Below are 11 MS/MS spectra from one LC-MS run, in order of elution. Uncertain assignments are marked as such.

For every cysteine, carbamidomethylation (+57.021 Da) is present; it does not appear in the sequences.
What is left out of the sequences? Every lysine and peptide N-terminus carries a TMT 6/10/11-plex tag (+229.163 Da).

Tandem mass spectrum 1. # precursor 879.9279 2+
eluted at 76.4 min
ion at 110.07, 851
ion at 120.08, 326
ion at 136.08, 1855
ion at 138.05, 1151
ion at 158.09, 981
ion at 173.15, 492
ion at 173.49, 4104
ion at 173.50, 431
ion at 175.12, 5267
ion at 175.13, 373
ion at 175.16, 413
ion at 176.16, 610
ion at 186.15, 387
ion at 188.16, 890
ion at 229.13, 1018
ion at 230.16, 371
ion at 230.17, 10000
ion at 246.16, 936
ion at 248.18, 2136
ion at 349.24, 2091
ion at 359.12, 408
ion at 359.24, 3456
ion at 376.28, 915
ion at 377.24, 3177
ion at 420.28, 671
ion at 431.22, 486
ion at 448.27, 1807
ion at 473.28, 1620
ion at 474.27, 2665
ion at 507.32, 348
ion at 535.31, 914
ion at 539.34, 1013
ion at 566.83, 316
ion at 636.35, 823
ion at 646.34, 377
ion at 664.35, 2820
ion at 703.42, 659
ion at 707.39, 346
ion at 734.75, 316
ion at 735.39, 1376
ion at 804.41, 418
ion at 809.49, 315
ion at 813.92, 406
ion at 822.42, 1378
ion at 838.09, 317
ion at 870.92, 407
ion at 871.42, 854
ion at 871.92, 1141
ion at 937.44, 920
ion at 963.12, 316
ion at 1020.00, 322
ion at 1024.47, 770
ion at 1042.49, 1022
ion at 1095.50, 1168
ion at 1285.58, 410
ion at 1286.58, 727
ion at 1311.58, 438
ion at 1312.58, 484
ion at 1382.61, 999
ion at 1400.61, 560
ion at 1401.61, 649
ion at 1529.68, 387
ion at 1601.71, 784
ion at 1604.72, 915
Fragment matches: 175.12 = y1 +R, 246.16 = y2 +A, 359.24 = y3 +I, 474.27 = y4 +N(deam), 937.44 = y8, 1024.47 = y9 +S, 1095.50 = y10 +A, 1311.58 = y12 +SE, 1382.61 = y13 +A, 377.24 = b1 +F, 448.27 = b2 +A, 535.31 = b3 +S, 664.35 = b4 +E, 735.39 = b5 +A, 822.42 = b6 +S, 1042.49 = b8 +GY, 1285.58 = b10 +QD, 1400.61 = b11 +N(deam), 158.09 = y1-17, 229.13 = y2-17, 646.34 = b4-18, 804.41 = b6-18, 349.24 = a1, 420.28 = a2, 507.32 = a3, 636.35 = a4, 707.39 = a5, 870.92 = precursor-18^2, 359.12 = int(QDN(deam)), 120.08 = immonium F, 136.08 = immonium Y, 230.17 = tag ion, 1312.58 = y12 iso1, 1401.61 = b11 iso1
Match: FASEASGYQDN(deam)IAR
Certainty: 95%
Runners-up: none close
Bond coverage: 11 of 13; Measured neutral mass: 1757.841 Da; Order not fixed by the main ion series: G7-Y8, Q9-D10

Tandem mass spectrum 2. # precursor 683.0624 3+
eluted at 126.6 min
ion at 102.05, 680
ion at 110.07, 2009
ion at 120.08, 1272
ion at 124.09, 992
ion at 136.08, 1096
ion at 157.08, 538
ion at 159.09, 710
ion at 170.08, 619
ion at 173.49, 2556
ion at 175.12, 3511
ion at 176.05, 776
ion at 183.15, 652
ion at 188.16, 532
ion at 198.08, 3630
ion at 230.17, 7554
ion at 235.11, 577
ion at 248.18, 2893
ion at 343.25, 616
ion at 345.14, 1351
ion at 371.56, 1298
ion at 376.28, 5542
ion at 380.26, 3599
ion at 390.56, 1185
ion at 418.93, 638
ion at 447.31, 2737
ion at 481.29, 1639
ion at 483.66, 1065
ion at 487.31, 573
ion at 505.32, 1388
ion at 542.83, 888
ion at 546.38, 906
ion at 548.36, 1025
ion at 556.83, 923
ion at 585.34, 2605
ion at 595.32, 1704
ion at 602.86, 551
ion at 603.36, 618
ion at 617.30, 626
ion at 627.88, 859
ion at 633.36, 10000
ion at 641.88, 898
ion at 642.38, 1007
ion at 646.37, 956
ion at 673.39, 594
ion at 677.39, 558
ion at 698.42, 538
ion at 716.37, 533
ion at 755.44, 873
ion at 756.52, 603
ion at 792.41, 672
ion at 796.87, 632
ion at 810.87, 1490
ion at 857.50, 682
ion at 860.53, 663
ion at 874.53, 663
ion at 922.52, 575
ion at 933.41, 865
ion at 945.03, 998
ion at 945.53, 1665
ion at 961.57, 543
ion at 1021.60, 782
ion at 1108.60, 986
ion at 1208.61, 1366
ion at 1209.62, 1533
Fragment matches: 175.12 = y1 +R, 755.44 = y7, 602.86 = b6^2, 646.37 = b7^2 +S, 102.05 = immonium E, 120.08 = immonium F, 230.17 = tag ion, 603.36 = b6^2 iso1
Match: FKNLENSPLGEALR isolated at M+1
Certainty: 30%
Runners-up: YGVGEPLESEPVIAK isolated at M+1 (5%)
Measured neutral mass: 2046.165 Da (M+1 peak)

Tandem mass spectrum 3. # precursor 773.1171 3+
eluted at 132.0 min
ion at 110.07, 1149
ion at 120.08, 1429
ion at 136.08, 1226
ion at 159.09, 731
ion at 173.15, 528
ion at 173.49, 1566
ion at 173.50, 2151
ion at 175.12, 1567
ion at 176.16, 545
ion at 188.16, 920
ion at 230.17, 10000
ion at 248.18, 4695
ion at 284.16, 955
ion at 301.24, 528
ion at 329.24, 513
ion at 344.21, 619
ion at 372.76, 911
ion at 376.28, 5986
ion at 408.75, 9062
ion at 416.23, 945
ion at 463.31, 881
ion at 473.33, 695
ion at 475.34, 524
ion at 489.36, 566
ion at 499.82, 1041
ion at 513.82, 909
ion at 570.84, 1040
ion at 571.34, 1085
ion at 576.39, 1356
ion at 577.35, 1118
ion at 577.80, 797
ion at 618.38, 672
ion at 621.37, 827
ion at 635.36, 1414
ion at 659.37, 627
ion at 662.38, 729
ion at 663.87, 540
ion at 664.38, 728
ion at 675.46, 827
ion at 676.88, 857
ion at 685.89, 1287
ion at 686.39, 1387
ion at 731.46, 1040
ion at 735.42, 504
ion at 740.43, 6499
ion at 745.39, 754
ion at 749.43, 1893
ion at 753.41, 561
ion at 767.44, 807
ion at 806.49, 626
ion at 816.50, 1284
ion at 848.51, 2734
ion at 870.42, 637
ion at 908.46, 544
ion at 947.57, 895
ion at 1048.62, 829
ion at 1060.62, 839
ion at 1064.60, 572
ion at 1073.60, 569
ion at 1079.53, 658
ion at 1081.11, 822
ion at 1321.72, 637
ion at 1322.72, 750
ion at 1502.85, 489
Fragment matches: 376.28 = y1 +K, 749.43 = y4 +D(-h2o)LY, 848.51 = y5 +V, 947.57 = y6 +V, 1048.62 = y7 +T, 344.21 = b1 +N, 816.50 = b3 +KD, 408.75 = b3^2, 513.82 = b5^2 +PL, 570.84 = b6^2 +N, 635.36 = b7^2 +E, 685.89 = b8^2 +T, 735.42 = b9^2 +V, 676.88 = b8-18^2, 767.44 = precursor-17^3, 136.08 = immonium Y, 230.17 = tag ion, 571.34 = b6^2 iso1, 686.39 = b8^2 iso1
Match: NKDPLNETVVD(-h2o)LYK
Certainty: 85%
Runners-up: none close
Bond coverage: 9 of 13; Measured neutral mass: 2316.329 Da; Order not fixed by the main ion series: K2-D3, P4-L5, D11-Y13

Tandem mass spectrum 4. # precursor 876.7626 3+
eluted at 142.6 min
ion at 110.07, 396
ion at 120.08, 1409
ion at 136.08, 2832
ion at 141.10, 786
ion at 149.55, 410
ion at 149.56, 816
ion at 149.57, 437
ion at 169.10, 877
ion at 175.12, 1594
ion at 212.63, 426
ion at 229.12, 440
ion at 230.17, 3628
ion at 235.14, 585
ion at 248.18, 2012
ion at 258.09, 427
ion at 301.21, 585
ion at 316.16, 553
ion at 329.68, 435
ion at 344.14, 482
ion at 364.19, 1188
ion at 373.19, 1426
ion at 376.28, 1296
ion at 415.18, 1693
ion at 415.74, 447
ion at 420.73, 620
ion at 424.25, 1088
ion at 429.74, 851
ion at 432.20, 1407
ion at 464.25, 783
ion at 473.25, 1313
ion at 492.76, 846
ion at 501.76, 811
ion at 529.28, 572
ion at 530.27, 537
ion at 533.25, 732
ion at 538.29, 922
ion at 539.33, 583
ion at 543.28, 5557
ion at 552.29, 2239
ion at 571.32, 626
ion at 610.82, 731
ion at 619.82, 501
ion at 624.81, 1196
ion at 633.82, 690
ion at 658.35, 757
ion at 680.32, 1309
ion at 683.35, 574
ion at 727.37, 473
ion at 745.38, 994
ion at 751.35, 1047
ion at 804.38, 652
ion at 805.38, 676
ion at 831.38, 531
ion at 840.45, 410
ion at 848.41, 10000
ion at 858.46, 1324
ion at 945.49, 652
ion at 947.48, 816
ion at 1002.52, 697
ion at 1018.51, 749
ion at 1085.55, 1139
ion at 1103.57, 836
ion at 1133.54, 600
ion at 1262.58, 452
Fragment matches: 175.12 = y1 +R, 945.49 = y10, 473.25 = y10^2, 1002.52 = y11 +G, 501.76 = y11^2, 530.27 = y12^2 +G, 727.37 = b12^2, 464.25 = y10-18^2, 492.76 = y11-18^2, 804.38 = b14-18^2
Match: MPWDAQRPGGGADGGAEGAGAARSR isolated at M+1
Certainty: 65%
Runners-up: ACGLGEGPQGSHGPPGHAGRAASDR (10%)
Measured neutral mass: 2627.266 Da (M+1 peak)

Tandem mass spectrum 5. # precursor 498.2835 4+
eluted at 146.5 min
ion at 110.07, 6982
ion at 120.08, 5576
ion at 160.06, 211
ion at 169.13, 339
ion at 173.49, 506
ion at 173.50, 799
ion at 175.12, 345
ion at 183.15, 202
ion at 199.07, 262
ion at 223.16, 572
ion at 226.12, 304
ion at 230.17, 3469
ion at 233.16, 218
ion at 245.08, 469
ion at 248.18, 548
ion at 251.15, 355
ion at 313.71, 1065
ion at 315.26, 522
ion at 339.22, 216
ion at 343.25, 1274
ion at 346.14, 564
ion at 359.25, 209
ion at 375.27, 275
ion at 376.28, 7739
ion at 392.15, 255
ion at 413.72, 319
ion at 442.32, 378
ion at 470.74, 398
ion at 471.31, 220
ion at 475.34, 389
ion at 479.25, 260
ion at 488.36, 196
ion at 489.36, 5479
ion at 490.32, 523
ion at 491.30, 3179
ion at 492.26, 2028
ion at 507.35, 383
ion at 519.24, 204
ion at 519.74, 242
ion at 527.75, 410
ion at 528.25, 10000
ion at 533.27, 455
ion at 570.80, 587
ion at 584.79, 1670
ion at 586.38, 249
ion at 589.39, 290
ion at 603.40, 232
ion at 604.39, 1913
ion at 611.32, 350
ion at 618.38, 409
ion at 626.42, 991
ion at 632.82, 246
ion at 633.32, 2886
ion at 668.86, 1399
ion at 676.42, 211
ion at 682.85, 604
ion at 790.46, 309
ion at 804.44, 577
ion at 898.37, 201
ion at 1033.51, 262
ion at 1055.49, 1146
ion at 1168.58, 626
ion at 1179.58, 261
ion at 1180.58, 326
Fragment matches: 376.28 = y1 +K, 489.36 = y2 +L, 626.42 = y3 +H, 313.71 = y3^2, 343.25 = b1 +I, 490.32 = b2 +F, 618.38 = b3 +Q, 1055.49 = b7, 1168.58 = b8 +L, 359.25 = y1-17, 315.26 = a1, 223.16 = int(HL-28), 251.15 = int(HL), 110.07 = immonium H, 120.08 = immonium F, 230.17 = tag ion
Match: IFQADNDLPVHLK plus a sodium ion in place of a proton (+21.982 Da), site not determined
Certainty: 90%
Runners-up: none close
Measured neutral mass: 1989.105 Da

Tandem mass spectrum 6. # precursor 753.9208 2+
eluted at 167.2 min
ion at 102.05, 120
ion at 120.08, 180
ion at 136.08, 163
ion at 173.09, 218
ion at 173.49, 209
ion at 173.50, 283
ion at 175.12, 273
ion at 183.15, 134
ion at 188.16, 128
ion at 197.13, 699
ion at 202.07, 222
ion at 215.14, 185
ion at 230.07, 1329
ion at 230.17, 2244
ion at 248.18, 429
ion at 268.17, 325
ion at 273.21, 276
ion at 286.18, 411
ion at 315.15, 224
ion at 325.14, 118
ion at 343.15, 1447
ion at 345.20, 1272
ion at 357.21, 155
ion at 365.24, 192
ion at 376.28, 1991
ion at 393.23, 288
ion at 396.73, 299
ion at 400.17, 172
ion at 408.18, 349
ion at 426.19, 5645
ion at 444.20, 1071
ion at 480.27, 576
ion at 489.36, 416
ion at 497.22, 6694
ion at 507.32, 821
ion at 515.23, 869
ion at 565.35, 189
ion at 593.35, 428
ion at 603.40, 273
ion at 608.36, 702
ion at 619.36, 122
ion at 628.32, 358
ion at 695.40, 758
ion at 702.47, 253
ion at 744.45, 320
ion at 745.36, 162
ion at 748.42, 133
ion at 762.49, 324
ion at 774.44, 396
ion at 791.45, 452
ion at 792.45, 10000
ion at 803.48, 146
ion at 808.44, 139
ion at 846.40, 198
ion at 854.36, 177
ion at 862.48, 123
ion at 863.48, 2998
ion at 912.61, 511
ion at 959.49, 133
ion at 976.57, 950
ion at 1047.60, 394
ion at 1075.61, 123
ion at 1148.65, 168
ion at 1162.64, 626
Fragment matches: 175.12 = y1 +R, 762.49 = y6, 1075.61 = y9 +PTD, 1162.64 = y10 +S, 345.20 = b1 +N(deam), 745.36 = b5, 846.40 = b6 +T, 959.49 = b7 +I, 120.08 = immonium F, 230.17 = tag ion
Match: N(deam)SPTDTILFIR
Certainty: 75%
Runners-up: none close
Measured neutral mass: 1505.827 Da

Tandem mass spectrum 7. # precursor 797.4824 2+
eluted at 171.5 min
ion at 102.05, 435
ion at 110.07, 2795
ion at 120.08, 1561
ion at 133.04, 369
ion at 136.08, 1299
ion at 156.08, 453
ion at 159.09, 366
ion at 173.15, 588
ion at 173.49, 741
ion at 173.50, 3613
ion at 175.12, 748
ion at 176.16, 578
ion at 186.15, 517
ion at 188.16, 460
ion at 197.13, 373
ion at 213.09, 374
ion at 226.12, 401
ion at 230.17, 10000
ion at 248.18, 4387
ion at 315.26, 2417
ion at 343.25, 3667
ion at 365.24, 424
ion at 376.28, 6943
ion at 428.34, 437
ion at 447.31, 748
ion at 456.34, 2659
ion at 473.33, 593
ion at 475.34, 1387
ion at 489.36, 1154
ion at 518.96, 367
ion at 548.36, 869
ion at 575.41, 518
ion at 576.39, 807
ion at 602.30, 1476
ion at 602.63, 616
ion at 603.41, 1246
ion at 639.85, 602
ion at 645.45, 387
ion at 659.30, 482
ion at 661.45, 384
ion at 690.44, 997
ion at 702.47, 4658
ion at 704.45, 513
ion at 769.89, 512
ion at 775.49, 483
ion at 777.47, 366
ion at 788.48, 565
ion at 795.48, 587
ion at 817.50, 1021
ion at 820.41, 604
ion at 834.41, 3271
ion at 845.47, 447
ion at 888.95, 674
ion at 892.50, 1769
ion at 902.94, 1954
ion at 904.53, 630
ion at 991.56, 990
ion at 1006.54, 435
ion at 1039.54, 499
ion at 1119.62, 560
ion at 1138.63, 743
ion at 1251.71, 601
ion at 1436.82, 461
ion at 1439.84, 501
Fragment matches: 376.28 = y1 +K, 475.34 = y2 +V, 645.45 = y4 +GI, 702.47 = y5 +G, 817.50 = y6 +N(deam), 904.53 = y7 +S, 991.56 = y8 +S, 1138.63 = y9 +F, 1251.71 = y10 +L, 343.25 = b1 +I, 456.34 = b2 +L, 603.41 = b3 +F, 690.44 = b4 +S, 777.47 = b5 +S, 892.50 = b6 +N(deam), 1006.54 = b8 +GG, 1119.62 = b9 +I, 315.26 = a1, 428.34 = a2, 575.41 = a3, 788.48 = precursor-18^2, 120.08 = immonium F, 230.17 = tag ion
Match: ILFSSN(deam)GGIVK
Certainty: 99%
Runners-up: none close
Bond coverage: 10 of 10; Taxon: Sus scrofa; Measured neutral mass: 1592.950 Da; Order not fixed by the main ion series: none

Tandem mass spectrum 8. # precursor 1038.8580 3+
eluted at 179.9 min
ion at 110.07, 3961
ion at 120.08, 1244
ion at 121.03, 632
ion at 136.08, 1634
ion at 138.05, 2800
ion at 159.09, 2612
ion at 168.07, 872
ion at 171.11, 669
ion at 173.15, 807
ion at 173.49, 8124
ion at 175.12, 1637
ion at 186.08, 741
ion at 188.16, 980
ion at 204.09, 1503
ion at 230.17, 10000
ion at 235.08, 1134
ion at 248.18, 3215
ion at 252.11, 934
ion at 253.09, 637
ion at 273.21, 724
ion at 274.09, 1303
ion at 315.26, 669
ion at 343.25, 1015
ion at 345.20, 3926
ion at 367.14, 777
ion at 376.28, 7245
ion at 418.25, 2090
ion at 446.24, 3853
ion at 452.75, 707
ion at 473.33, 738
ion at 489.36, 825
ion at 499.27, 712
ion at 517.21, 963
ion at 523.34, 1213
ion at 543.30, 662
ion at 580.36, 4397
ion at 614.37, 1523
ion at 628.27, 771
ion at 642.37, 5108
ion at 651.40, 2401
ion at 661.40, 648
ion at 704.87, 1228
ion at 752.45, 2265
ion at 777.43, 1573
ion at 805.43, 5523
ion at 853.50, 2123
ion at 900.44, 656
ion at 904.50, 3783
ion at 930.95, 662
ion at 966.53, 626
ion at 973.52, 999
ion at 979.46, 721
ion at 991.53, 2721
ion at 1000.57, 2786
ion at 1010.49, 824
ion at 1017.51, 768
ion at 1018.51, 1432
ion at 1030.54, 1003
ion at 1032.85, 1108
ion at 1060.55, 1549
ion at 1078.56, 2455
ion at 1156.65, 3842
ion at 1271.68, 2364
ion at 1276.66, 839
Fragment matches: 376.28 = y1 +K, 523.34 = y2 +F, 580.36 = y3 +G, 651.40 = y4 +A, 752.45 = y5 +T, 853.50 = y6 +T, 1000.57 = y7 +F, 1156.65 = y9 +GV, 1271.68 = y10 +N(deam), 704.87 = y11^2 +H, 1018.51 = y16^2, 345.20 = b1 +D, 446.24 = b2 +T, 543.30 = b3 +P, 642.37 = b4 +V, 805.43 = b5 +Y, 904.50 = b6 +V, 991.53 = b7 +S, 1078.56 = b8 +S, 1276.66 = b10 +PT, 979.46 = b15^2, 973.52 = b7-18, 1060.55 = b8-18, 418.25 = a2, 614.37 = a4, 777.43 = a5, 1032.85 = precursor-17^3, 252.11 = int(NH), 253.09 = int(HN(deam)), 367.14 = int(NHN(deam)), 628.27 = int(PTWEN), 110.07 = immonium H, 120.08 = immonium F, 136.08 = immonium Y, 159.09 = immonium W, 230.17 = tag ion
Match: DTPVYVSSPTWENHN(deam)GVFTTAGFK isolated at M+1
Certainty: 90%
Runners-up: none close
Bond coverage: 19 of 23; Measured neutral mass: 3113.552 Da (M+1 peak); Order not fixed by the main ion series: P9-T10, W11-N13, G16-V17

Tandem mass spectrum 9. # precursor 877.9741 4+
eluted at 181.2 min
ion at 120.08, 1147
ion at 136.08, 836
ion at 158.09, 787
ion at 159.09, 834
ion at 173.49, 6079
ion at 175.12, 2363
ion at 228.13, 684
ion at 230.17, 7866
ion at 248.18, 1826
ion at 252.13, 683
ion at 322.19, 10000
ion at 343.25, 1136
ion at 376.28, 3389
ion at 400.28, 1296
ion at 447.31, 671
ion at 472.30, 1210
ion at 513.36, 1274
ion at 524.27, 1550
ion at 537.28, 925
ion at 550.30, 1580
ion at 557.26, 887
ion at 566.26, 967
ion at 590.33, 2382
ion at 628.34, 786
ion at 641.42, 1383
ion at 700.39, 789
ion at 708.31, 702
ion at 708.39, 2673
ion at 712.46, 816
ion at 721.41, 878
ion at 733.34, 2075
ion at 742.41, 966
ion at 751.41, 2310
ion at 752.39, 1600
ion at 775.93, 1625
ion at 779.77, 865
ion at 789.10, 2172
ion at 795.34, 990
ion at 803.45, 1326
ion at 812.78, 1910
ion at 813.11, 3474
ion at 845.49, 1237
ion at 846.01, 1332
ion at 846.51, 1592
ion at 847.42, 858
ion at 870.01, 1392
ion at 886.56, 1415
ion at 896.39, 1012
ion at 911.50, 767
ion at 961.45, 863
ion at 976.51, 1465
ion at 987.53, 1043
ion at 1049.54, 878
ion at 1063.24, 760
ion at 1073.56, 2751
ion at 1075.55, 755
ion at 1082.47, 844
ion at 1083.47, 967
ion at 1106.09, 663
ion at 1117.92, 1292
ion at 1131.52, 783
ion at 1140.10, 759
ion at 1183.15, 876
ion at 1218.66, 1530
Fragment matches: 175.12 = y1 +R, 322.19 = y2 +F, 550.30 = y4 +LD, 976.51 = y8, 1073.56 = y9 +P, 537.28 = y9^2, 590.33 = b6^2, 708.39 = b12^3, 751.41 = b13^3 +E, 1183.15 = b14^2 +L, 789.10 = b14^3, 1218.66 = b15^2 +A, 812.78 = b15^3, 1063.24 = b22^3, 158.09 = y1-17, 524.27 = int(PPTLD), 120.08 = immonium F, 230.17 = tag ion, 813.11 = b15^3 iso1
Match: PSFCTKPITCKDELAPPTLDLDFR
Certainty: 90%
Runners-up: none close
Bond coverage: 9 of 23; Measured neutral mass: 3507.867 Da; Order not fixed by the main ion series: P1-K6, P7-D12, P17-D20, L21-D22

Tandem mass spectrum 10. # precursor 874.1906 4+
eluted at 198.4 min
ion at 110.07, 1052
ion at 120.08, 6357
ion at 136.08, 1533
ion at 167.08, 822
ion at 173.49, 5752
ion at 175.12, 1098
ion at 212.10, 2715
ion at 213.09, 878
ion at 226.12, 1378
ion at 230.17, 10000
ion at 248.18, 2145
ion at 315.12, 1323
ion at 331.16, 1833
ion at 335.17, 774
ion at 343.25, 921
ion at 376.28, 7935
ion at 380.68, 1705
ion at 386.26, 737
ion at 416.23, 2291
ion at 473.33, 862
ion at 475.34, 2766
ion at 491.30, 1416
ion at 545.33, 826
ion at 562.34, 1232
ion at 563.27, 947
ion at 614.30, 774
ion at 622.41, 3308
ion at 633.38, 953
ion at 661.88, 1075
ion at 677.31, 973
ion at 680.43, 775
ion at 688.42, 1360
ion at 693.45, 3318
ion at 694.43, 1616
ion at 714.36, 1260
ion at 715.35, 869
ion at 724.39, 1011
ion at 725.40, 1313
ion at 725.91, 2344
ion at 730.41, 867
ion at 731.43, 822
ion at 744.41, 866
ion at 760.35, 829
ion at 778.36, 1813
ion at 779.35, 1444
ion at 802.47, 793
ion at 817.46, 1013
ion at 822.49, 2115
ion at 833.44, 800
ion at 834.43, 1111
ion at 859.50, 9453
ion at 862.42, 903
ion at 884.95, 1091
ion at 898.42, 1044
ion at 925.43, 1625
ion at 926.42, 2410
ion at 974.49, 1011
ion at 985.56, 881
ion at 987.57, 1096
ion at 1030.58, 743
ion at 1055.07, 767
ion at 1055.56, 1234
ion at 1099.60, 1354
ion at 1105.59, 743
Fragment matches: 331.16 = y3 +PQS, 688.42 = y4 +K, 817.46 = y5 +E, 987.57 = y7 +AV, 859.50 = y11^2, 1055.07 = y14^2 +FED, 1105.59 = y15^2 +T, 416.23 = b2 +AD, 563.27 = b3 +M(ox), 677.31 = b4 +N, 778.36 = b5 +T, 925.43 = b6 +F, 802.47 = y10-17^2, 714.36 = b5-64, 760.35 = b5-18, 731.43 = int(PKFE), 120.08 = immonium F, 230.17 = tag ion, 1055.56 = y14^2 iso1
Match: ADM(ox)NTFPN(deam)FTFEDPKFEAVEKPQS
Certainty: 80%
Runners-up: ADM(ox)NTFPNFTFEDPKFEAVEKPQS isolated at M+1 (10%)
Taxon: Sus scrofa; Measured neutral mass: 3492.733 Da

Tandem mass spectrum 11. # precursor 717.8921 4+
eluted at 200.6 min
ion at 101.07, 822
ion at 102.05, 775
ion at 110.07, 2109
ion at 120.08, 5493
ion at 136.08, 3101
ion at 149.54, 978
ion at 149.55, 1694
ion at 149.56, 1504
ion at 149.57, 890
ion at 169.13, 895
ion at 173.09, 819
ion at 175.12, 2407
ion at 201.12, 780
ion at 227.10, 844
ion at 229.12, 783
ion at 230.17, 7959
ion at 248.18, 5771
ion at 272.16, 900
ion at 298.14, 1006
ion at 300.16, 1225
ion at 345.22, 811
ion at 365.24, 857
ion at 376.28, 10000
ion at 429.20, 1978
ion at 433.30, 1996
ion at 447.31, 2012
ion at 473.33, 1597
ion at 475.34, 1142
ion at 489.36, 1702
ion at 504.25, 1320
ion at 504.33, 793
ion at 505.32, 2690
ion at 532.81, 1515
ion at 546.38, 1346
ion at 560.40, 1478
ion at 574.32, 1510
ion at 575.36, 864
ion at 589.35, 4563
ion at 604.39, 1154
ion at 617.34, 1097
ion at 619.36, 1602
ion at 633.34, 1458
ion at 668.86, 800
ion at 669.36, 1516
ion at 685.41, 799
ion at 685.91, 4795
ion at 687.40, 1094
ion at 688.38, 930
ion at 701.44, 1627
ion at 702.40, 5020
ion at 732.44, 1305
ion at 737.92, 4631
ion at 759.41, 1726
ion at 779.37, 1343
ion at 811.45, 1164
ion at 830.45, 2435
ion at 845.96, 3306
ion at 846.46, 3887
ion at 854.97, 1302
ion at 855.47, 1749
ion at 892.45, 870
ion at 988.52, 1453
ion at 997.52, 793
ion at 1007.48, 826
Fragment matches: 175.12 = y1 +R, 504.25 = y4 +SQN, 617.34 = y5 +L, 688.38 = y6 +A, 759.41 = y7 +A, 830.45 = y8 +A, 988.52 = y10 +SA, 532.81 = b5^2, 589.35 = b6^2 +L, 702.40 = b8^2 +PE, 737.92 = b9^2 +A, 811.45 = b10^2 +F, 854.97 = b11^2 +S, 845.96 = b11-18^2, 846.46 = b11-17^2, 272.16 = int(ALS), 298.14 = int(PEA), 101.07 = immonium Q, 102.05 = immonium E, 120.08 = immonium F, 230.17 = tag ion, 855.47 = b11^2 iso1
Match: KNFESLPEAFSVASAAAALSQNR isolated at M+2
Certainty: 99%
Runners-up: none close
Bond coverage: 13 of 22; Measured neutral mass: 2867.539 Da (M+2 peak); Order not fixed by the main ion series: K1-S5, P7-E8, V12-A13, S14-A15, S20-N22

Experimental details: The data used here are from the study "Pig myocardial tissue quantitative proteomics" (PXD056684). The material is from Sus scrofa domesticus. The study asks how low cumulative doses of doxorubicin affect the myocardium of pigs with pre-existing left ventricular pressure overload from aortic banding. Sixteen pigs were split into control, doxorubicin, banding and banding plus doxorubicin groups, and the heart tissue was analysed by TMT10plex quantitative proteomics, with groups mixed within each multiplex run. Protease for the digest: trypsin. Setup: Orbitrap Fusion, HCD.